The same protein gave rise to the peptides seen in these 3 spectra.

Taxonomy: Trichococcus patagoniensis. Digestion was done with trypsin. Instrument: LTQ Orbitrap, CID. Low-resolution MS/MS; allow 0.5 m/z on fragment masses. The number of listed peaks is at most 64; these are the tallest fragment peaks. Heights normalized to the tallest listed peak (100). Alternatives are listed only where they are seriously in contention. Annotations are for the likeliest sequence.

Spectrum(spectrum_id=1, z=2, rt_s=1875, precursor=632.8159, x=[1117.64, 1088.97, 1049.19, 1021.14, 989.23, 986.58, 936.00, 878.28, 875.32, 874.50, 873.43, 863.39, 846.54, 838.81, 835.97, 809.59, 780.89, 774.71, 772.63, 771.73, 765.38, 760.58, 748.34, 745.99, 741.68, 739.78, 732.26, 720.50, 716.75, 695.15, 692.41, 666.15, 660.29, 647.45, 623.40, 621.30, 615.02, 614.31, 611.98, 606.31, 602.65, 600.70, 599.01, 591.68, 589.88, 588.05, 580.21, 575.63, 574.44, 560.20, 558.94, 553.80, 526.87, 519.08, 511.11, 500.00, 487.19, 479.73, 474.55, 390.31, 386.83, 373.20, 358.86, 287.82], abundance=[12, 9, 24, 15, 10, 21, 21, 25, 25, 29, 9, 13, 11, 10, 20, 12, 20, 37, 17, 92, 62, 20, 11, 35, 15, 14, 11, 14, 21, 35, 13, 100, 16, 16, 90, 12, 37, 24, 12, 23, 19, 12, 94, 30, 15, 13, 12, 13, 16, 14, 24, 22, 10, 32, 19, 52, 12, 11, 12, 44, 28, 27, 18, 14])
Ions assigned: 390.31 y3 +NTR | 519.08 y4 +E | 666.15 y5 +F | 765.38 y6 +V | 878.28 y7 +L | 287.82 b3 +DGD | 386.83 b4 +V | 500.00 b5 +L | 599.01 b6 +V | 745.99 b7 +F | 989.23 b9 +EN | 623.40 precursor-H2O++
Possible identities:
#1 DGDVLVFENTR, 99%

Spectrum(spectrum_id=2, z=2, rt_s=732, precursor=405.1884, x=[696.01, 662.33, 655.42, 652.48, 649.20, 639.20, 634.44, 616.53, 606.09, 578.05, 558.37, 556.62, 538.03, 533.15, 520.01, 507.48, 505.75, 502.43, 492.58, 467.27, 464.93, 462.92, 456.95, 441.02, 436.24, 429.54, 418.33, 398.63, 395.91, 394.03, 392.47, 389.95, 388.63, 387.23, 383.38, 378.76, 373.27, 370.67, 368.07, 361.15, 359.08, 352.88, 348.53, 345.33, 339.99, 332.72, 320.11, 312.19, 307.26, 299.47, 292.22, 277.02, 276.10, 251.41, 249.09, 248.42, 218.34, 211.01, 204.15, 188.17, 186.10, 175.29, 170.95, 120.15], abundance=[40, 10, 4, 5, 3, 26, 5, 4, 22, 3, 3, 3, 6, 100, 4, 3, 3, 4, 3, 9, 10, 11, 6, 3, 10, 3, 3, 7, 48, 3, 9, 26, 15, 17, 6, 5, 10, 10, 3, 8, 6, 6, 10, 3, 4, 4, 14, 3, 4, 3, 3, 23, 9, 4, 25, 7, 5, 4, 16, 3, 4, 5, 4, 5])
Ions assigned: 204.15 y2 +GK | 418.33 y4 +VD | 533.15 y5 +D | 662.33 y6 +E | 277.02 b2 +FE | 606.09 b5 +DVD | 186.10 y2-H2O | 249.09 a2 | 395.91 precursor-H2O++
Possible identities:
#1 FEDVDGK, 85%

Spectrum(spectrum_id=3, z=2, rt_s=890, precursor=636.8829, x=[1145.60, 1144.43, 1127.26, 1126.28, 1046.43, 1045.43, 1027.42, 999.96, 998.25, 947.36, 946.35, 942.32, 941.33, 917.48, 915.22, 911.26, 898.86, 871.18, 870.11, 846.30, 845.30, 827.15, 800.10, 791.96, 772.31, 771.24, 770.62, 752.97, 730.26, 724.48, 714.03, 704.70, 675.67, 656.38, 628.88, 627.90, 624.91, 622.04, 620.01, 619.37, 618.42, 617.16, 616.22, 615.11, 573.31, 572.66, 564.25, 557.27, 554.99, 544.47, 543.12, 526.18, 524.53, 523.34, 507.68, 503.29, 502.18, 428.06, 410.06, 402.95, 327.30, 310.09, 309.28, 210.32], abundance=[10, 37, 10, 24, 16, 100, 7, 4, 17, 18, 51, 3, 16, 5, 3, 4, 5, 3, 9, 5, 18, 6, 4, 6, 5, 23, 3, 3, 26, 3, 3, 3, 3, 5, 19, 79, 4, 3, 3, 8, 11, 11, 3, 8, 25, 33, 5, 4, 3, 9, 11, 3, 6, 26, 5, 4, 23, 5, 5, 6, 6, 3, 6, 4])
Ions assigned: 402.95 y4 | 502.18 y5 +V | 617.16 y6 +D | 730.26 y7 +L | 845.30 y8 +D | 946.35 y9 +T | 1045.43 y10 +V | 523.34 y10++ | 1144.43 y11 +V | 572.66 y11++ | 428.06 b4 | 543.12 b5 +D | 771.24 b7 +LD | 941.33 b9 +VA | 998.25 b10 +G | 1027.42 y10-H2O | 410.06 b4-H2O | 526.18 b5-NH3 | 627.90 precursor-H2O++ | 503.29 y5 isotope | 772.31 b7 isotope | 846.30 y8 isotope | 942.32 b9 isotope | 947.36 y9 isotope | 1046.43 y10 isotope | 1145.60 y11 isotope
Possible identities:
#1 KVVTDLDVAGKK, 99%

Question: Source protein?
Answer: Phosphoglycerate kinase (pgk, A0A2T5IN96).

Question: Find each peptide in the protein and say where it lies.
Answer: KVVTDLDVAGKK (4-15), DGDVLVFENTR (109-119), FEDVDGK (120-126).

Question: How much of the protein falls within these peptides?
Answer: They cover 30 of 396 residues (8%).